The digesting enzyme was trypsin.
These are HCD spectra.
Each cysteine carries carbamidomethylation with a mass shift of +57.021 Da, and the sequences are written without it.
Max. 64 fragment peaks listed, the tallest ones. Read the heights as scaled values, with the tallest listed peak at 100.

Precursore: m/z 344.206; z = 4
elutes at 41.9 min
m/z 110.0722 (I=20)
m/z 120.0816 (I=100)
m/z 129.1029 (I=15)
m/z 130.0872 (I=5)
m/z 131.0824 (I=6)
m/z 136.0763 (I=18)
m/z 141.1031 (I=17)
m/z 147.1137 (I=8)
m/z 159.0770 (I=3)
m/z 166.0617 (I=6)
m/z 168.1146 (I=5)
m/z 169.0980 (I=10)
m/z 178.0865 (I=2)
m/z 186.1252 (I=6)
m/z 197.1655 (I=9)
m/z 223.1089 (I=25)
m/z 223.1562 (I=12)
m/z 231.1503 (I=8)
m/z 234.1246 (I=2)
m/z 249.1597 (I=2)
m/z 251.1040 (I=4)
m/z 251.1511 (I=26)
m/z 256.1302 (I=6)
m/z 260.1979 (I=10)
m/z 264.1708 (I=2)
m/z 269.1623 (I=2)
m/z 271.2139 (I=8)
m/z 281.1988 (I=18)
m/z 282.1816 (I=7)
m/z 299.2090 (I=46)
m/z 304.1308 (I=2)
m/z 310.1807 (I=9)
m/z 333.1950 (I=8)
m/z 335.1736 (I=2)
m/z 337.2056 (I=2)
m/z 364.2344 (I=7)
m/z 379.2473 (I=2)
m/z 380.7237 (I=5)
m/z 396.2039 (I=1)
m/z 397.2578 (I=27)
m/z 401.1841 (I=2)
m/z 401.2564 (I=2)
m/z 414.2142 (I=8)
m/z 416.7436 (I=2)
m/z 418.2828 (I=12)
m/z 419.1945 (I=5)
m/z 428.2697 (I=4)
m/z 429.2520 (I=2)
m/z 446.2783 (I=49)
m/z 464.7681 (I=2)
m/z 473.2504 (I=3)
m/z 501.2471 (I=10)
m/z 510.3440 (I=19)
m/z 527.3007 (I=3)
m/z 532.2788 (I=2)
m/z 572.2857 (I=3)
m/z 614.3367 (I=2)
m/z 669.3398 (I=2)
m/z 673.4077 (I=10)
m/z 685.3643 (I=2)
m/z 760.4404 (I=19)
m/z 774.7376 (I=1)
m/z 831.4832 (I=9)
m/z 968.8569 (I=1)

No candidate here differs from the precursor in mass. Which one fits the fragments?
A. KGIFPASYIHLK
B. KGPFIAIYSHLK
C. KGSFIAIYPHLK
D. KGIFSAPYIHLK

Best fit: A
A count of matched b and y ions gives 14 for A, 9 for B, 5 for C and 12 for D.

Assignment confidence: very strong, 99%
Explained peaks:
110.0722	H immonium
120.0816	F immonium
129.1029	y1-18
130.0872	y1-17
131.0824	internal-AS-28
136.0763	Y immonium
141.1031	b3-18^2
147.1137	y1
159.0770	internal-AS
168.1146	b2-18
169.0980	b2-17
186.1252	b2
223.1089	internal-SY-28
223.1562	internal-IH-28
251.1040	internal-SY
251.1511	internal-IH
256.1302	internal-PAS
260.1979	y2
271.2139	a3
281.1988	b3-18
282.1816	b3-17
299.2090	b3
310.1807	y8^3
337.2056	y5^2
364.2344	internal-IHL
379.2473	y3-18
380.7237	y6^2
397.2578	y3
414.2142	internal-YIH
418.2828	a4
419.1945	internal-PASY
428.2697	b4-18
429.2520	b4-17
446.2783	b4
464.7681	y8^2
501.2471	internal-SYIH
510.3440	y4
527.3007	internal-YIHL
532.2788	internal-PASYI
669.3398	internal-PASYIH
673.4077	y5
760.4404	y6
831.4832	y7